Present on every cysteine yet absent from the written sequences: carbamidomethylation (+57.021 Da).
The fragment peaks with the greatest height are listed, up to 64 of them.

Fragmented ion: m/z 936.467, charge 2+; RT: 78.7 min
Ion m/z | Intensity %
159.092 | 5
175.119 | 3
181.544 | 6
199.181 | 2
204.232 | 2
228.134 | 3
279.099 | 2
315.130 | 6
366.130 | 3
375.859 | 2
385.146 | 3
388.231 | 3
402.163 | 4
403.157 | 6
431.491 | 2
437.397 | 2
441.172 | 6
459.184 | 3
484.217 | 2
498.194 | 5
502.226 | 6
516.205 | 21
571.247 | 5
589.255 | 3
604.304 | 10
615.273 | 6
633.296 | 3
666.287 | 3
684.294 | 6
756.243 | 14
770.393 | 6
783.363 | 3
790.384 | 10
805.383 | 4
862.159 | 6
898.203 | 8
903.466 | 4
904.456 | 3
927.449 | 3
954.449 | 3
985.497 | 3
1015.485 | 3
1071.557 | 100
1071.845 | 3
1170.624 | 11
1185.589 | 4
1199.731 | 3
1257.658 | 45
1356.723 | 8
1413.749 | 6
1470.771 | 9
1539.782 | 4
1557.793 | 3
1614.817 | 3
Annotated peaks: 159.092 = W immonium, 175.119 = y1, 315.130 = b4, 388.231 = y3, 402.163 = b5, 441.172 = b6-H2O, 459.184 = b6, 498.194 = b7-H2O, 502.226 = internal WSEV, 516.205 = b7, 604.304 = y5, 615.273 = b8, 684.294 = b9-H2O, 770.393 = y15-H2O++, 783.363 = b10-H2O, 790.384 = y6, 903.466 = y7, 1071.557 = y9, 1170.624 = y10, 1257.658 = y11, 1356.723 = y12, 1413.749 = y13, 1470.771 = y14, 1539.782 = y15-H2O, 1557.793 = y15, 1614.817 = y16
Putative peptide: [+42.0106]-ASGGSGGVSVPALWSEVNR
Certainty: 0.99
Alternatives: n/a
PTMs: acetylation on the N-terminus
Intensity explained: 74%
Backbone bonds with an ion: 13 of 18
Neutral mass: 1870.919 Da

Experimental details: This sample is of Homo sapiens origin. Recorded for this sample: strain: JVM2; material: nuclear protein extract; genotype: BioID2 only (control); treatment: doxycycline 0.1 ug/mL and biotin 50 uM; time: 24 h; extract: streptavidin pull-down of biotinylated proteins. Proteins were cut into peptides with trypsin. Tandem mass spectra were obtained on Orbitrap Fusion Lumos by means of HCD fragmentation.